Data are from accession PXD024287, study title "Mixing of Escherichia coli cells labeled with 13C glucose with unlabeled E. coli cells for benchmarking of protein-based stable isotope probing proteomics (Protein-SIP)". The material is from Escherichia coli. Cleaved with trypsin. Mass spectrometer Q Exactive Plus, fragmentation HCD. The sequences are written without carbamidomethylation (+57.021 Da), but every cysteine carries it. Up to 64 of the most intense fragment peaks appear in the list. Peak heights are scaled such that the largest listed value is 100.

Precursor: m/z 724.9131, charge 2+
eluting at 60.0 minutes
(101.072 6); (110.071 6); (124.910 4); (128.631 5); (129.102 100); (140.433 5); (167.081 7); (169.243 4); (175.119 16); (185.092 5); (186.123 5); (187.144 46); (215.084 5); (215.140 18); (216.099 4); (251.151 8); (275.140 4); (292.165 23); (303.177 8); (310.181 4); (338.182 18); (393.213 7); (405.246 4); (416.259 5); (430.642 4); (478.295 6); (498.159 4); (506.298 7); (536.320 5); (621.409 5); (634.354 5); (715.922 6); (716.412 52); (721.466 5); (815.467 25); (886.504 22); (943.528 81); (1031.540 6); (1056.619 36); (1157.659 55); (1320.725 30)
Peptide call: KYTLGAVNSVIQR, confident
Modified residues: none | Cleavages seen: 10 of 12 | Source protein: Cystathionine beta-lyase MetC (metC, P06721) | Residues: 18-30 | Measured neutral mass: 1447.812 Da | Stretches of unproven order: N8-V10
Identified fragments:
- 943.528: y9
- 1157.659: y11
- 716.412: y6
- 187.144: TL-CO internal
- 1056.619: y10
- 1320.725: y12
- 815.467: y7
- 292.165: b2
- 886.504: y8
- 215.140: TL internal
- 175.119: y1
- 303.177: y2
- 506.298: b4
- 393.213: b3
- 101.072: immonium Q
- 634.354: b6
- 416.259: y3
- 275.140: b2-NH3